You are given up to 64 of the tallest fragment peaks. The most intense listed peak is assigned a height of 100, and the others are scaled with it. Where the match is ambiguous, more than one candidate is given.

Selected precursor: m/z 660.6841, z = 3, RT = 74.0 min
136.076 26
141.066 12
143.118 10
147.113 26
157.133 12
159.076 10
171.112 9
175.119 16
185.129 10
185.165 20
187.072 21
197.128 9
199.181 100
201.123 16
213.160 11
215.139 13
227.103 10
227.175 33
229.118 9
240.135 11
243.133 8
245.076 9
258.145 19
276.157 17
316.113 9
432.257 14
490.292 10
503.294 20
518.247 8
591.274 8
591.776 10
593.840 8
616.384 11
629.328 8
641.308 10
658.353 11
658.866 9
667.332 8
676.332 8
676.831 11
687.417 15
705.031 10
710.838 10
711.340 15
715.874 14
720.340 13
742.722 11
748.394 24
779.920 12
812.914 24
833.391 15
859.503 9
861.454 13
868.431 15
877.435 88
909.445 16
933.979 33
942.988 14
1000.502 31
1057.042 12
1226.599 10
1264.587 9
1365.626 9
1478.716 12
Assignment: LLEELRPFFESETIEK 0.99
Chemical formula: C91H142N20O29
Monoisotopic mass: 1979.0252 Da
Annotation:
136.076 26 ?
141.066 12 ?
143.118 10 ?
147.113 26 y1
157.133 12 ?
159.076 10 ?
171.112 9 ?
175.119 16 ?
185.129 10 ?
185.165 20 ?
187.072 21 ?
197.128 9 ?
199.181 100 a2
201.123 16 ?
213.160 11 ?
215.139 13 ?
227.103 10 ?
227.175 33 b2
229.118 9 ?
240.135 11 ?
243.133 8 ?
245.076 9 ?
258.145 19 y2-H2O
276.157 17 y2
316.113 9 ?
432.257 14 ?
490.292 10 y4
503.294 20 ?
518.247 8 ?
591.274 8 ?
591.776 10 ?
593.840 8 ?
616.384 11 ?
629.328 8 b10-NH3^2
641.308 10 ?
658.353 11 ?
658.866 9 ?
667.332 8 ?
676.332 8 ?
676.831 11 ?
687.417 15 ?
705.031 10 ?
710.838 10 ?
711.340 15 ?
715.874 14 ?
720.340 13 ?
742.722 11 ?
748.394 24 y12^2
779.920 12 ?
812.914 24 y13^2
833.391 15 ?
859.503 9 ?
861.454 13 ?
868.431 15 y14-H2O^2
877.435 88 y14^2
909.445 16 ?
933.979 33 y15^2
942.988 14 ?
1000.502 31 ?
1057.042 12 ?
1226.599 10 y10
1264.587 9 ?
1365.626 9 ?
1478.716 12 ?
Probable second peptide in the scan: RADGNPNTHAFVASPEITAAIAISGR, 4+, precursor 659.84. Ions: 175.119: y1; 432.257: y4; 503.294: y5; 687.417: y7; 859.503: y9

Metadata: Species sampled: Maribacter sp. MAR_2009_72. Experimental condition: strain: MAR_2009_72 (DSM 29384); material: cells; medium: HaHa_100V with 0.3 g/L casamino acids; treatment: galactose; dose: 2 g/L; time: harvest at OD600 0.25. Digestion of the proteins employed trypsin. The peptide ions were fragmented by HCD; the mass spectrometer was Q Exactive HF.